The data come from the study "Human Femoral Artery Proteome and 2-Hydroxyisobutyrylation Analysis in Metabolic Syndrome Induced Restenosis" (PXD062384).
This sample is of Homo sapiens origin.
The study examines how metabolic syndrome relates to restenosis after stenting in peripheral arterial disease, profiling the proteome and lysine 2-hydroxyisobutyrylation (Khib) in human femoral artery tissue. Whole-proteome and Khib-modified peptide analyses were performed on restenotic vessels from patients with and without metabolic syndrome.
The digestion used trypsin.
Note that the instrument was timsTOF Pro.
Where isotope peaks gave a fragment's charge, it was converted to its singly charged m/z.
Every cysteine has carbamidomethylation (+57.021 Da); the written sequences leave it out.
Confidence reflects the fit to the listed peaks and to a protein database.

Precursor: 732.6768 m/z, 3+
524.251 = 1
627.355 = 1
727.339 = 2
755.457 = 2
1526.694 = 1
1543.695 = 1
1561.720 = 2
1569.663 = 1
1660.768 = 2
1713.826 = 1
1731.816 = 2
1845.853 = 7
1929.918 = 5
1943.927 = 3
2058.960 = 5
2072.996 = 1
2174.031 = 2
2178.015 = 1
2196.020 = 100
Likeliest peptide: HESENLYSIACDKPQQVR with a sodium ion in place of a proton (+21.982 Da) (unlocalised) (confidence 40%); else another sequence or form (confidence 60%)
What each peak is:
524.251 = 1 ?
627.355 = 1 y(5)
727.339 = 2 ?
755.457 = 2 y(6)
1526.694 = 1 ?
1543.695 = 1 ?
1561.720 = 2 ?
1569.663 = 1 b(13)
1660.768 = 2 ?
1713.826 = 1 y(14)
1731.816 = 2 ?
1845.853 = 7 ?
1929.918 = 5 y(16)
1943.927 = 3 ?
2058.960 = 5 y(17)
2072.996 = 1 ?
2174.031 = 2 ?
2178.015 = 1 ?
2196.020 = 100 prec